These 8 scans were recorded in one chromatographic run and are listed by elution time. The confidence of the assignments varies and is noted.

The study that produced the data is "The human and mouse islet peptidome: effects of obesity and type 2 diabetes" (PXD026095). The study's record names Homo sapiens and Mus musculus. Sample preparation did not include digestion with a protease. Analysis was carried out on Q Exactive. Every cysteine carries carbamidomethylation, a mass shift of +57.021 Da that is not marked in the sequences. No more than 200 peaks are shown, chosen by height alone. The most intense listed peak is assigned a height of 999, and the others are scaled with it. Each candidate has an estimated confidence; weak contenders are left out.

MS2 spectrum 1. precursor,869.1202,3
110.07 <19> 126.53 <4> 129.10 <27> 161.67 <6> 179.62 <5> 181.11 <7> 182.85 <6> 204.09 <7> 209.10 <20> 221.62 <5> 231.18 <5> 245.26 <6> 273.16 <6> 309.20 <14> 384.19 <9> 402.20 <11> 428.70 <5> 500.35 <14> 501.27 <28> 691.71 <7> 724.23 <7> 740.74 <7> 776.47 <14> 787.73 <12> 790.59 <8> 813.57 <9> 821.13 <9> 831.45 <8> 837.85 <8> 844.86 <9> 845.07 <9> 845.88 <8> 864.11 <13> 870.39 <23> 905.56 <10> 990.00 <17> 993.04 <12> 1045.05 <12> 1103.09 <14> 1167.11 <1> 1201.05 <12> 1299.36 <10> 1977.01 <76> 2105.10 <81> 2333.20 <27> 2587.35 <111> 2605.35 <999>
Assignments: 2605.35 [precursor], 2105.10 [y18], 1977.01 [b18], 501.27 [b5], 2333.20 [y20], 776.47 [y6], 500.35 [y4], 402.20 [b4], 384.19 [b4-H2O], 831.45 [y14²⁺], 273.16 [b3], 1167.11 [y20²⁺]
Peptide: SGKEVKGEEKGENQNSKFEVRLL
Assignment confidence: strong
Other candidates: nothing close
Bond coverage: 7 of 22; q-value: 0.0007; Species: Mus musculus; Residues the ladder does not order: S1-K3, K6-E9, K10-K17, V20-L23

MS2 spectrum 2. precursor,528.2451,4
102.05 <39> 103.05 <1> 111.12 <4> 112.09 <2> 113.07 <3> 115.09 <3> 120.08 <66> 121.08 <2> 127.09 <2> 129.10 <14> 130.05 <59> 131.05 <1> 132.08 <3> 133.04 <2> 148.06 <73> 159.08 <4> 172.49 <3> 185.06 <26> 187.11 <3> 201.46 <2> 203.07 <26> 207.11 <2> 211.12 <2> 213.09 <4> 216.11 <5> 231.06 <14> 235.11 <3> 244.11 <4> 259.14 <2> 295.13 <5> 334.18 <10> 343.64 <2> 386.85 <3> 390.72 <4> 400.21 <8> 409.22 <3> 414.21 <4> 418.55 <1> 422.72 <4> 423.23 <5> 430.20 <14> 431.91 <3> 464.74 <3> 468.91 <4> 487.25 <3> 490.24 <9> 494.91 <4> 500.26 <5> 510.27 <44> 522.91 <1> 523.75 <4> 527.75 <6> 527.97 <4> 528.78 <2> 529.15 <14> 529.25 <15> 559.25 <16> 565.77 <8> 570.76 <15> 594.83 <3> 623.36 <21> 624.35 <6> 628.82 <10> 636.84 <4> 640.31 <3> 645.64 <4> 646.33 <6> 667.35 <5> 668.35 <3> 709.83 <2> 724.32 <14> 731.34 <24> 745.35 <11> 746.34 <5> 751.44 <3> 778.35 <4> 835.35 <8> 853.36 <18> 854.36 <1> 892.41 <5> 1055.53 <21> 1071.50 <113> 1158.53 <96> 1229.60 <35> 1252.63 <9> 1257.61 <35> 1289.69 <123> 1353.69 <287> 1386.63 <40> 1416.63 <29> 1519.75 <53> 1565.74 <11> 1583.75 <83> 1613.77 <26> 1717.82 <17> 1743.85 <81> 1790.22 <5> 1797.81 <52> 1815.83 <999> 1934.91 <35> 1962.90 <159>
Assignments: 1815.83 [b16], 1962.90 [b17], 1071.50 [b9], 1158.53 [b10], 148.06 [y1], 120.08 [imm F], 130.05 [y1-H2O], 1797.81 [b16-H2O], 1386.63 [b12], 102.05 [imm E], 1257.61 [b11], 1229.60 [a11], 1934.91 [a17], 185.06 [internal-DS-H2O], 203.07 [internal-DS], 1613.77 [b14], 853.36 [y7], 570.76 [b10-H2O²⁺], 724.32 [y6], 430.20 [internal-ARSD], 400.21 [b3], 835.35 [y7-H2O], 295.13 [y2], 216.11 [a2], 244.11 [b2], 414.21 [b7²⁺], 386.85 [b10³⁺], 187.11 [internal-SV], 121.08 [imm F 13C], 112.09 [imm R-NH3], 854.36 [y7 13C], 131.05 [y1-H2O 13C], 103.05 [imm E 13C]
Peptide: GWRPSSREDSVEARSDFE
Assignment confidence: strong
Other candidates: nothing close
Bond coverage: 10 of 17; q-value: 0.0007; Species: Mus musculus; Residues the ladder does not order: G1-W2, P4-R7, E8-D9, A13-R14, S15-D16

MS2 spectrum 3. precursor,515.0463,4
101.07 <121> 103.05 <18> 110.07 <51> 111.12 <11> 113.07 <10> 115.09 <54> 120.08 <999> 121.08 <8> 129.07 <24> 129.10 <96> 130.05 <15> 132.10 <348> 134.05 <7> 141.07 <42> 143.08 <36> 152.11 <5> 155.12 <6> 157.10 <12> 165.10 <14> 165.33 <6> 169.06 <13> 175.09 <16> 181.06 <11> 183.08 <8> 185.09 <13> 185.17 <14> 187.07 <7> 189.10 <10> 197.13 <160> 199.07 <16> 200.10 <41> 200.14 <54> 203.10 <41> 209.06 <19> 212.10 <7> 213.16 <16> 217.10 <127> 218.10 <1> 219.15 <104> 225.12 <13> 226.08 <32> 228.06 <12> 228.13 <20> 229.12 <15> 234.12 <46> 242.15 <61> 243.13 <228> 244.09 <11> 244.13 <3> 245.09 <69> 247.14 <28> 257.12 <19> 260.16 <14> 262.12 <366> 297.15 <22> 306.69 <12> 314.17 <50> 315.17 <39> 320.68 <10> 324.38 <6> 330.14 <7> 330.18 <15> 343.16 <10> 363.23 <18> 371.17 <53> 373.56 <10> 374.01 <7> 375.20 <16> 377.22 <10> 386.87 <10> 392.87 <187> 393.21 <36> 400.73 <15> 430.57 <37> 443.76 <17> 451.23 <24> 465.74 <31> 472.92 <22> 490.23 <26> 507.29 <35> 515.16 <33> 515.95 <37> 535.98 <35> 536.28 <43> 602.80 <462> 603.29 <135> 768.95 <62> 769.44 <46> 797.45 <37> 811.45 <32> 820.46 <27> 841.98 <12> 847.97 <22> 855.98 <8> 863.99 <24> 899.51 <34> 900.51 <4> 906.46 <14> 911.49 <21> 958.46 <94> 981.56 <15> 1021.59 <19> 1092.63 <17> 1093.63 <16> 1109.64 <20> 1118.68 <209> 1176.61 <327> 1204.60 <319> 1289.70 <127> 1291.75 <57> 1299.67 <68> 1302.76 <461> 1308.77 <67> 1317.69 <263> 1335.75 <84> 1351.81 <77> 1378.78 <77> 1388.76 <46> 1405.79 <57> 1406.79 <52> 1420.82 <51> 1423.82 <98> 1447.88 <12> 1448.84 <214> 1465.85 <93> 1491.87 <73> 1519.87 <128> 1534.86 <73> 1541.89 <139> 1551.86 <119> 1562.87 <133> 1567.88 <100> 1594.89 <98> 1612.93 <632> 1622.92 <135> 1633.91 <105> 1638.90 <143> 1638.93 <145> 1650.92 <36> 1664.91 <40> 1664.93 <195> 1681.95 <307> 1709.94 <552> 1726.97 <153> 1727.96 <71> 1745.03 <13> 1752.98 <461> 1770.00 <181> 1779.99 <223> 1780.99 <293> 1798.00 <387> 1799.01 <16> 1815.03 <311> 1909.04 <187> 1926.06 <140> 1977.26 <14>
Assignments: 120.08 [imm F], 1612.93 [b15], 1709.94 [b16-NH3], 1798.00 [b17], 262.12 [b2], 132.10 [y1], 1780.99 [b17-NH3], 243.13 [y2-NH3], 1779.99 [b17-H2O], 1664.93 [y16-H2O], 1909.04 [b18-NH3], 1770.00 [a17], 1726.97 [b16], 1926.06 [b18], 1541.89 [b14], 101.07 [imm Q], 1594.89 [b15-H2O], 1727.96 [b16 13C], 245.09 [b2-NH3], 242.15 [y2-H2O], 115.09 [internal-AA-CO], 200.14 [internal-KA], 314.17 [y3-NH3], 234.12 [a2], 200.10 [internal-AQ], 143.08 [internal-AA], 507.29 [y10²⁺], 899.51 [b17²⁺], 490.23 [b4], 863.99 [b16²⁺], 1109.64 [y11-NH3], 228.13 [internal-NI], 257.12 [internal-AAN], 1799.01 [b17 13C], 375.20 [b3], 229.12 [internal-ID], 260.16 [y2], 841.98 [y16²⁺], 343.16 [internal-NID], 121.08 [imm F 13C], 244.13 [internal-DK]
Peptide: FNIDKAKNLRAKAAANAQL
Assignment confidence: strong
Other candidates: nothing close
Bond coverage: 9 of 18; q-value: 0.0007; Species: Mus musculus; Residues the ladder does not order: F1-N2, K5-L9, R10-A14

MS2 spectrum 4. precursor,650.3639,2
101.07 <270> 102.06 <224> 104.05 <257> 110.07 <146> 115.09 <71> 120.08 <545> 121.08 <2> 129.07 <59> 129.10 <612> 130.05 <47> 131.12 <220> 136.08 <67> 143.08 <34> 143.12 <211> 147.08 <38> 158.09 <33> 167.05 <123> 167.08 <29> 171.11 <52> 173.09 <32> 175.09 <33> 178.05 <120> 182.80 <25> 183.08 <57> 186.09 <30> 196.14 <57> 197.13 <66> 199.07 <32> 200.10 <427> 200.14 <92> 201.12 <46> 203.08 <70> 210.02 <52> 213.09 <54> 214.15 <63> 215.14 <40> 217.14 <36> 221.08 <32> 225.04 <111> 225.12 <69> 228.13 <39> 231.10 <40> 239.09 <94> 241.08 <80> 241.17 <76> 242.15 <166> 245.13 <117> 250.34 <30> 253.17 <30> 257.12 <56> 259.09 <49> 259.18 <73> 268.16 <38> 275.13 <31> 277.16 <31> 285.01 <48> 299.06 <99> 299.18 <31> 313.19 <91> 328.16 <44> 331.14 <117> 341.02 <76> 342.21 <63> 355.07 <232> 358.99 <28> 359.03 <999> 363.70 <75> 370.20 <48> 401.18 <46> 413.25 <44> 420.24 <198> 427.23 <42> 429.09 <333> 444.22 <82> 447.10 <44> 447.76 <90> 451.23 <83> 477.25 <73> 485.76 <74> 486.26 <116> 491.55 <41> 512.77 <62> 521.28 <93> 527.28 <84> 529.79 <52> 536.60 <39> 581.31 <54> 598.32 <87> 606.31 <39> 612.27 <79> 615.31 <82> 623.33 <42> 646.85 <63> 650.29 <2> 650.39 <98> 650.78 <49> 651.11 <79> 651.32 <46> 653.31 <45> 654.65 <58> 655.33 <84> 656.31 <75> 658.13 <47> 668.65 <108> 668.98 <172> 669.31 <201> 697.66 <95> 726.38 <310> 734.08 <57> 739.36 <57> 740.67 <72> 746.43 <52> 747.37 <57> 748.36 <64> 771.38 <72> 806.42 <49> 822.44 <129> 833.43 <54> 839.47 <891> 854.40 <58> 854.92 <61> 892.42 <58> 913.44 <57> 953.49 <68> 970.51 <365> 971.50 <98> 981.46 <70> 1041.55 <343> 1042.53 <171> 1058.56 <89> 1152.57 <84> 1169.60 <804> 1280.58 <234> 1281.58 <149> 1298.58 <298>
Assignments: 839.47 [b9], 1169.60 [b12], 970.51 [b10], 1041.55 [b11], 726.38 [b8], 101.07 [imm Q], 104.05 [imm M], 131.12 [y1], 420.24 [b9²⁺], 242.15 [y2-NH3], 822.44 [b9-NH3], 331.14 [internal-MAQ], 971.50 [b10 13C], 521.28 [b11²⁺], 200.14 [b2], 313.19 [y3-NH3], 598.32 [b7], 1152.57 [b12-NH3], 444.22 [y4-NH3], 241.17 [y2-H2O], 363.70 [b8²⁺], 485.76 [b10²⁺], 477.25 [b10-NH3²⁺], 259.18 [y2], 953.49 [b10-NH3], 342.21 [b4], 512.77 [b11-NH3²⁺], 257.12 [internal-AAN], 413.25 [b5], 328.16 [internal-AAAN], 427.23 [internal-NAQL], 253.17 [b3-H2O]
Peptide: AKAAANAQLMAQI-[-0.9840]
Assignment confidence: very strong
Other candidates: nothing close
Bond coverage: 9 of 12; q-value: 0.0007; Species: Mus musculus; Residues the ladder does not order: A1-K2, N6-A7

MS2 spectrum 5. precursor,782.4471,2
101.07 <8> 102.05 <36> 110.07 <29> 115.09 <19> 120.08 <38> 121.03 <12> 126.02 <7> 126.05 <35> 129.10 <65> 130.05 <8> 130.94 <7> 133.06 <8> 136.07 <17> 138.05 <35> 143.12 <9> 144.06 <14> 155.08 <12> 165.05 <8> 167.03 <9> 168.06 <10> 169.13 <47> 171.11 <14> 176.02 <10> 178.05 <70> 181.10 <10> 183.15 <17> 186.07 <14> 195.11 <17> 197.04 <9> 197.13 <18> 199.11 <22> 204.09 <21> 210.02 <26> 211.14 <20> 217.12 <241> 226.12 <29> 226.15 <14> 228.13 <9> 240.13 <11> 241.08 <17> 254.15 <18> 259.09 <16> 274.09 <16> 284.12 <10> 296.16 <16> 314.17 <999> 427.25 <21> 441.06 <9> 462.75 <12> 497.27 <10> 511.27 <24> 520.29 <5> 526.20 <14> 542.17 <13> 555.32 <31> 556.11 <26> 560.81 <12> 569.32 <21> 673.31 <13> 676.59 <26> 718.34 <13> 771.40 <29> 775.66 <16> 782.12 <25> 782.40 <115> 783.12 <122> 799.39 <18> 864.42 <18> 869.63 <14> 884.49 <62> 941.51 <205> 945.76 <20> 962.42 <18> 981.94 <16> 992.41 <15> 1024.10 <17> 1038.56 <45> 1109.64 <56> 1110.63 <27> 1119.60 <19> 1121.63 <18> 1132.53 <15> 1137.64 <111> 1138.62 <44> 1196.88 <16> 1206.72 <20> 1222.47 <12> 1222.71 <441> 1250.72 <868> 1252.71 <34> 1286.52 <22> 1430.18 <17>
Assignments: 314.17 [y3], 1250.72 [b12], 1222.71 [a12], 217.12 [y2], 941.51 [b9], 1137.64 [b11], 884.49 [b8], 1109.64 [a11], 169.13 [internal-PV-CO], 1038.56 [b10], 1138.62 [b11 13C], 102.05 [y1-H2O], 771.40 [b7], 1110.63 [a11 13C], 511.27 [b10-NH3²⁺], 199.11 [y2-H2O], 569.32 [b11²⁺], 427.25 [y4], 211.14 [internal-LP], 197.13 [internal-PV], 254.15 [internal-GPV], 183.15 [internal-LP-CO], 195.11 [internal-PP], 296.16 [y3-H2O], 171.11 [internal-LG], 560.81 [b11-NH3²⁺], 462.75 [b9-NH3²⁺], 155.08 [internal-GP], 228.13 [internal-NL], 143.12 [internal-LG-CO]
Peptide: LVRSSNNLGPVLPPT
Assignment confidence: very strong
Other candidates: nothing close
Bond coverage: 7 of 14; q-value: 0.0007; Species: Mus musculus; Residues the ladder does not order: L1-N7, P14-T15

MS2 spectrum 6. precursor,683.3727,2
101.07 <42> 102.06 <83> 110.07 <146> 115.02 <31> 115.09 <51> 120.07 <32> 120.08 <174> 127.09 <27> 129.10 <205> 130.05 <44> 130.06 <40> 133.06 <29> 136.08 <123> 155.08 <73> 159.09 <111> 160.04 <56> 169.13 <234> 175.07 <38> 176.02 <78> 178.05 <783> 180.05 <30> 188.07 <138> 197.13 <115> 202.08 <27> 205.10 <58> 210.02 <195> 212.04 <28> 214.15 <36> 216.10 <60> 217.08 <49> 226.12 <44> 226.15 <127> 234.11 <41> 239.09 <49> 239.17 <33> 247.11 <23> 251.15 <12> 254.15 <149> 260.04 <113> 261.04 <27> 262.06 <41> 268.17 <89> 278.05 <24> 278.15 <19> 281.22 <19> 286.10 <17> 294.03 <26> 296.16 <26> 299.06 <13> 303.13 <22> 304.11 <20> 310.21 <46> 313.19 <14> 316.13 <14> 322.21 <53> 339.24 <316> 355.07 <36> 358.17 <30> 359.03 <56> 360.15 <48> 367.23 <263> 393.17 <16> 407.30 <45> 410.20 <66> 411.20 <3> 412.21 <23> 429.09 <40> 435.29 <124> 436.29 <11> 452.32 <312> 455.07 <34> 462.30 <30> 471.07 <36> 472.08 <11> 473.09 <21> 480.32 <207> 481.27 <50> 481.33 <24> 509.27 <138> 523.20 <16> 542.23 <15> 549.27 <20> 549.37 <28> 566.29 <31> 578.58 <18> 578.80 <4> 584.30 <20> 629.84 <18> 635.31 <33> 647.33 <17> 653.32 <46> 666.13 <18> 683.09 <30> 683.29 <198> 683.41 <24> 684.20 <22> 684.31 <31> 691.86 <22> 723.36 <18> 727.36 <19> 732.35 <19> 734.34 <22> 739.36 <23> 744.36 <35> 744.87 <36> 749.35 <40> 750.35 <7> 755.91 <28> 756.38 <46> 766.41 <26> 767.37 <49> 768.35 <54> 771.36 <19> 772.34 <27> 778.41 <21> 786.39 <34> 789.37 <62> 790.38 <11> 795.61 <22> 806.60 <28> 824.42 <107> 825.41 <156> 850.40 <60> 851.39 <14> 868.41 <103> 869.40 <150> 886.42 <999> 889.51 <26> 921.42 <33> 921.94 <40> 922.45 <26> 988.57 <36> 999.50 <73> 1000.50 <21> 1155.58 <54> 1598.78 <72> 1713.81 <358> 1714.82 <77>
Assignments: 886.42 [y9], 339.24 [a4], 452.32 [a5], 367.23 [b4], 480.32 [b5], 869.40 [y9-NH3], 254.15 [internal-GPV], 509.27 [internal-PPTNV], 868.41 [y9-H2O], 268.17 [b3], 102.06 [y1-H2O], 999.50 [y10], 410.20 [internal-PPTN], 789.37 [y8], 216.10 [y2-H2O], 217.08 [y2-NH3], 360.15 [y4-H2O], 310.21 [internal-PVL], 234.11 [y2], 988.57 [b10], 120.07 [y1], 566.29 [internal-PPTNVG], 358.17 [internal-NVGS], 462.30 [b5-H2O], 772.34 [y8-NH3], 889.51 [b9], 296.16 [internal-PPT], 412.21 [internal-PTNV], 303.13 [y3-H2O], 1000.50 [y10 13C], 304.11 [y3-NH3], 771.36 [y8-H2O], 278.15 [internal-PPT-H2O], 790.38 [y8 13C], 411.20 [internal-PPTN 13C]
Peptide: LGPVLPPTNVGSNT
Assignment confidence: very strong
Other candidates: nothing close
Bond coverage: 8 of 13; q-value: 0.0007; Species: Mus musculus; Residues the ladder does not order: L1-P3, P7-N9, G11-S12

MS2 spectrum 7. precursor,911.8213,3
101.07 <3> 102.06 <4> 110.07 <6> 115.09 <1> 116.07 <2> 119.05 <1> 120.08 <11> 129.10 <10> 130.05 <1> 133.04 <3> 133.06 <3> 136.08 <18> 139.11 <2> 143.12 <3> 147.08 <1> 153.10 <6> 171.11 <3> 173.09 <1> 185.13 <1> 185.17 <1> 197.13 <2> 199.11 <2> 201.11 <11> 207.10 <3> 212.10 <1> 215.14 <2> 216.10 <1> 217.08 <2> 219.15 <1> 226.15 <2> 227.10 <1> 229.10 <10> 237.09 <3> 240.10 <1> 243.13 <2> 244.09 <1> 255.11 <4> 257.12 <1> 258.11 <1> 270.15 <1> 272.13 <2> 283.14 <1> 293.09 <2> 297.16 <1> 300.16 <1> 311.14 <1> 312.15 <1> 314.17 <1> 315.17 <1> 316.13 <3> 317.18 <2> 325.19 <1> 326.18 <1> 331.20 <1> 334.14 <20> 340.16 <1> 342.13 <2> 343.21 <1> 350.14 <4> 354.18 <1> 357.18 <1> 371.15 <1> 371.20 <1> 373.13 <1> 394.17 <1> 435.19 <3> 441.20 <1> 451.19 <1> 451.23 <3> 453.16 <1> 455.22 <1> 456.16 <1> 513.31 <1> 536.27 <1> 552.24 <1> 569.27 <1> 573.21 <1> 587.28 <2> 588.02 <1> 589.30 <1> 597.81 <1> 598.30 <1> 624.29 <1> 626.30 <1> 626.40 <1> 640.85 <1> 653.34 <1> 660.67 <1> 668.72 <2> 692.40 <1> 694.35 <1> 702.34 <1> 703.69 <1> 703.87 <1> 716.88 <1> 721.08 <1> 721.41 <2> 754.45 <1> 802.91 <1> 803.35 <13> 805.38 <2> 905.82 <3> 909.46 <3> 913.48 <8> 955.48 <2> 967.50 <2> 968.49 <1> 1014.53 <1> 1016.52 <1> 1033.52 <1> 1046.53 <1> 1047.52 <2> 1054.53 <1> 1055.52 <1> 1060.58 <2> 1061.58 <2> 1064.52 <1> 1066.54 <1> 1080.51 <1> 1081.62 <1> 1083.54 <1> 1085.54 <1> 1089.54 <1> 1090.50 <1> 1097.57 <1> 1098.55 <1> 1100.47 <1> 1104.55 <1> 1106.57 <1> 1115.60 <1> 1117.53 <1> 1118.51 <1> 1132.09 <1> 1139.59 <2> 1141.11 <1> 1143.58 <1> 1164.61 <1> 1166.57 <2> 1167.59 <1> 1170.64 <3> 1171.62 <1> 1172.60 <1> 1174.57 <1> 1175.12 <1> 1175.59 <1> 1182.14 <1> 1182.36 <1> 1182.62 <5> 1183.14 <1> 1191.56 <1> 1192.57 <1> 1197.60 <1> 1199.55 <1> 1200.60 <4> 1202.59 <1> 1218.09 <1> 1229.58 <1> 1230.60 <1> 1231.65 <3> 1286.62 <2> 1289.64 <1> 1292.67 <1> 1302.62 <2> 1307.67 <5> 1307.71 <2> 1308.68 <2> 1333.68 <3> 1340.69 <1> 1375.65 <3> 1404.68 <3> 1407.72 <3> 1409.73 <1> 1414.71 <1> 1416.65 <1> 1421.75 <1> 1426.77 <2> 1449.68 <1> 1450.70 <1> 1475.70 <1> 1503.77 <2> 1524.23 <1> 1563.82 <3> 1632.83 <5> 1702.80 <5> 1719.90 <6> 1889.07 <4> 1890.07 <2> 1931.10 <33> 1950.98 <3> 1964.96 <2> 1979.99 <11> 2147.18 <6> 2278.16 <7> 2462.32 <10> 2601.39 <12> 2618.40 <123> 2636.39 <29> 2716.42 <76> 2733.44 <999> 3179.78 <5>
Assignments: 2733.44 [precursor], 2618.40 [b23], 1931.10 [y17], 803.35 [b7], 2601.39 [b23-NH3], 1979.99 [b17], 2462.32 [b22], 2278.16 [b20], 1719.90 [b15], 2147.18 [y19], 110.07 [imm H], 1182.62 [b10-H2O], 102.06 [imm E], 1200.60 [b10], 255.11 [b2-NH3], 905.82 [precursor-H2O³⁺], 101.07 [imm Q], 1231.65 [b22²⁺], 1170.64 [y11], 1563.82 [b13], 1139.59 [b20²⁺], 272.13 [b2], 1426.77 [b12], 116.07 [y1], 587.28 [b5], 1307.71 [y12], 1014.53 [y9], 1182.14 [y21²⁺], 1409.73 [b12-NH3], 754.45 [y7], 1054.53 [b18²⁺], 343.21 [y3], 354.18 [b3-NH3], 1172.60 [a10], 1289.64 [y12-H2O], 326.18 [y3-NH3], 626.40 [y6], 371.20 [b3], 569.27 [b5-H2O], 441.20 [b4-NH3], 513.31 [y5]
Peptide: DRVSETDIQRLLHGVMEQLGIARP
Assignment confidence: weak
Other candidates: nothing close

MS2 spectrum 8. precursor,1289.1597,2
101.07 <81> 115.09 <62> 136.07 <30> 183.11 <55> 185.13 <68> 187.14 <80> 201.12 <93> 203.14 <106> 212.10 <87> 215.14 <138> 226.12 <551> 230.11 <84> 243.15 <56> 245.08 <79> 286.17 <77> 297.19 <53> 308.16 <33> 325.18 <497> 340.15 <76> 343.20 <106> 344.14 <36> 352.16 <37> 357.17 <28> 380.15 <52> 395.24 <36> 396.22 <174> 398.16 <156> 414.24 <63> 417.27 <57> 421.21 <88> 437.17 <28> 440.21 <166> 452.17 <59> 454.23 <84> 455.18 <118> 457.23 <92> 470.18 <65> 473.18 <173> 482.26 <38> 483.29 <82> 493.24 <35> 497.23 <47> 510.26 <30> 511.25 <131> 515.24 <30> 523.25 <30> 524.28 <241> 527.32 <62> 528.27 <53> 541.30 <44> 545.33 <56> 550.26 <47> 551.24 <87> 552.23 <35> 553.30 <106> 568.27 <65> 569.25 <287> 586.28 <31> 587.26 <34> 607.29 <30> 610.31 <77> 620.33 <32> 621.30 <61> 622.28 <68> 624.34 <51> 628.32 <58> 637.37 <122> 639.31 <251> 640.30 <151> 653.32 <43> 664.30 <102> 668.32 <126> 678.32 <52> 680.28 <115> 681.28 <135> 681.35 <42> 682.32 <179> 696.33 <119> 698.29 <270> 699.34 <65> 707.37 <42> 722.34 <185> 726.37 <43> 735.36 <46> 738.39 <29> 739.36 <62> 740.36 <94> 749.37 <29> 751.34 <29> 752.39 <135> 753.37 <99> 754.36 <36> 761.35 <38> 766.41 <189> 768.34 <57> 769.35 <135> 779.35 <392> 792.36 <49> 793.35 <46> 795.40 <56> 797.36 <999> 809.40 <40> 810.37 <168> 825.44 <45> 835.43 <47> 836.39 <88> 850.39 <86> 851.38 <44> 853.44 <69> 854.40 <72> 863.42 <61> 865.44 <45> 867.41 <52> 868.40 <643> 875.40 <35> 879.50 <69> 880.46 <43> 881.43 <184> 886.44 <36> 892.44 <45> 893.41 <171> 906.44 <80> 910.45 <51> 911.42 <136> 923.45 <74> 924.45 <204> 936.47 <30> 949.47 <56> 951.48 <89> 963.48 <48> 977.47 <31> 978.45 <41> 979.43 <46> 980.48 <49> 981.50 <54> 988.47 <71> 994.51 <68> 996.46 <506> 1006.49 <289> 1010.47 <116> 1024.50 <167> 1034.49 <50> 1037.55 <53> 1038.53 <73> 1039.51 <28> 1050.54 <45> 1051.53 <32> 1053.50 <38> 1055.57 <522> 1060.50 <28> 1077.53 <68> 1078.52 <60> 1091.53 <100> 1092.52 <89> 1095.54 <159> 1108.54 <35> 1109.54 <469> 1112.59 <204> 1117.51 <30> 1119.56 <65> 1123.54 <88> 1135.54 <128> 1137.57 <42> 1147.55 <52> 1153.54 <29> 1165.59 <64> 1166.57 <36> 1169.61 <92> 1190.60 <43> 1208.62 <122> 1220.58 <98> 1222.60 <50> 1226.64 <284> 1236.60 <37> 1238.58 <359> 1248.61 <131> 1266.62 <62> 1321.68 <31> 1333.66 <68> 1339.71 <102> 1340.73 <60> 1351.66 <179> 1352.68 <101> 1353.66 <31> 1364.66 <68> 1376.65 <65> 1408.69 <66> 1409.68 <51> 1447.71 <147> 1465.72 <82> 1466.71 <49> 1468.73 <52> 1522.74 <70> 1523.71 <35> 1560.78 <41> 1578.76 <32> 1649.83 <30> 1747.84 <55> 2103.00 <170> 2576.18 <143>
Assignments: 868.40 [y7], 1109.54 [y9], 1238.58 [y10], 1226.64 [b11], 524.28 [b4-NH3], 1351.66 [y11], 396.22 [y3], 473.18 [internal-VEED], 640.30 [y5], 215.14 [y2-H2O], 769.35 [y6], 511.25 [y4], 1208.62 [b11-H2O], 1010.47 [y18-NH3²⁺], 1339.71 [b12], 1352.68 [y11 13C], 1091.53 [b19²⁺], 1220.58 [y10-H2O], 850.39 [y7-H2O], 101.07 [imm Q], 923.45 [b8-NH3], 622.28 [y5-H2O], 994.51 [b9-NH3], 1333.66 [y11-H2O], 1340.73 [b12 13C], 981.50 [y8], 1468.73 [b13], 380.15 [internal-DYT], 963.48 [y8-H2O], 851.38 [y7-H2O 13C], 541.30 [b4], 726.37 [b6], 1108.54 [b10-NH3], 493.24 [y4-H2O], 1321.68 [b12-H2O], 136.07 [imm Y], 751.34 [y6-H2O]
Peptide: WLQLQGVDANTIEKIVEEDYTL
Assignment confidence: strong
Other candidates: nothing close
Bond coverage: 11 of 21; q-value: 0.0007; Species: Mus musculus; Residues the ladder does not order: W1-L4, Q5-G6, V7-T11, Y20-L22